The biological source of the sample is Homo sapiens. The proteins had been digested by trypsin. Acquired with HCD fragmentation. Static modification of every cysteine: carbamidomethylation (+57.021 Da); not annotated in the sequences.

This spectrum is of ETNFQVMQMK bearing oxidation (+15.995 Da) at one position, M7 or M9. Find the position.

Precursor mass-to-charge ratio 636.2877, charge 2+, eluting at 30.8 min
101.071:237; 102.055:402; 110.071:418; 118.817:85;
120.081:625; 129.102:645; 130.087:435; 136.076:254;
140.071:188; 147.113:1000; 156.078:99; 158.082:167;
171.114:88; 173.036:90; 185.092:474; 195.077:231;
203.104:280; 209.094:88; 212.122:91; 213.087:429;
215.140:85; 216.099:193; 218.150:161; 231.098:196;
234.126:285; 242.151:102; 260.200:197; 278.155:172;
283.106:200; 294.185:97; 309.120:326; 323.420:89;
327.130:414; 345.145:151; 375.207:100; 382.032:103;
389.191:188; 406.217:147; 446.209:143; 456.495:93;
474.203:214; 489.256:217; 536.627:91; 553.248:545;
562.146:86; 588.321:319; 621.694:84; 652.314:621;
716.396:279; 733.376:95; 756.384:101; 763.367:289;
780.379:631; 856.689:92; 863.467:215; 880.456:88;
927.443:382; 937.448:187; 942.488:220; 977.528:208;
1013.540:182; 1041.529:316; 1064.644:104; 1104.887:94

y2 at 278.155 and y3 at 406.217 will fit M7 but will not fit M9. The peptide is ETNFQVM(ox)QMK, with the modification on M7.

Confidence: almost certain, 99%
What each peak is:
Imm-Q: 101.071
a1: 102.055
Imm-F: 120.081
y1-18: 129.102
y1-17: 130.087
y1: 147.113
a2: 203.104
b2-18: 213.087
int. TN: 216.099
b2: 231.098
y2: 278.155
b3-18: 327.130
b3: 345.145
int. FQV: 375.207
y3-17: 389.191
y3: 406.217
b4-18: 474.203
y4: 553.248
y5-64: 588.321
y5: 652.314
y6: 780.379
y7: 927.443